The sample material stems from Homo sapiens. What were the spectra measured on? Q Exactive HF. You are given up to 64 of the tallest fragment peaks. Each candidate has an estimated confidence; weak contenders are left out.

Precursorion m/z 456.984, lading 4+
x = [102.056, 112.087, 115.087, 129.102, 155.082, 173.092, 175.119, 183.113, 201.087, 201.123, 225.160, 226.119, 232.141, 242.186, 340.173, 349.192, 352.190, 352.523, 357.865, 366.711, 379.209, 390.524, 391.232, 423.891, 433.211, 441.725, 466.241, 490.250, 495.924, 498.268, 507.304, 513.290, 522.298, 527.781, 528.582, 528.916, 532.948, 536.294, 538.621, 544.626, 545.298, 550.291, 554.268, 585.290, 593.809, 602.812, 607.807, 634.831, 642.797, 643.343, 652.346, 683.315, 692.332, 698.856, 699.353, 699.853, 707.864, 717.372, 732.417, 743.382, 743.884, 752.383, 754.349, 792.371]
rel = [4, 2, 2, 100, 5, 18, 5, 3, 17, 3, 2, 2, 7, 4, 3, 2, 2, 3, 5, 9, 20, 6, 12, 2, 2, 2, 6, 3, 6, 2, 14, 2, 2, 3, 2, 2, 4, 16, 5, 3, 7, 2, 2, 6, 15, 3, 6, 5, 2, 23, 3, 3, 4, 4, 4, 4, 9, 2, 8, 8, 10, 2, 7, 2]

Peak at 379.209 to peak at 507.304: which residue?
Delta = 128.095; match: lysine (K) (residue mass 128.095).

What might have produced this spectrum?
#1 LKAEVDNRS(ph)PQKFGR, 0.99

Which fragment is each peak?
102.06 is immonium E, 112.09 is immonium R-NH3, 175.12 is y1, 225.16 is b2-NH3, 232.14 is y2, 242.19 is b2, 366.71 is y6++, 379.21 is y3, 390.52 is y9+++, 498.27 is b9-H3PO4++, 507.30 is y4, 528.58 is y13+++, 528.92 is y13+++ M+1, 536.29 is y9-H3PO4++, 593.81 is y10-H3PO4++, 642.80 is y10++, 643.34 is y11-H3PO4++, 692.33 is y11++, 707.86 is y12-H3PO4++, 732.42 is y6, 743.38 is y13-H3PO4++, 743.88 is y13-H3PO4++ M+1, 792.37 is y13++

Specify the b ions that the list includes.
b2.

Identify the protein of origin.
ORC ubiquitin ligase 1 (OBI1, Q5W0B1), residues 202 to 216.

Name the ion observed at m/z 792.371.
mz=792.371; ion=y13++; description=the last 13 residues (AEVDNRSPQKFGR), charge 2+

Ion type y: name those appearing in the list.
y1, y2, y3, y4, y6, y9, y10, y11 and y13.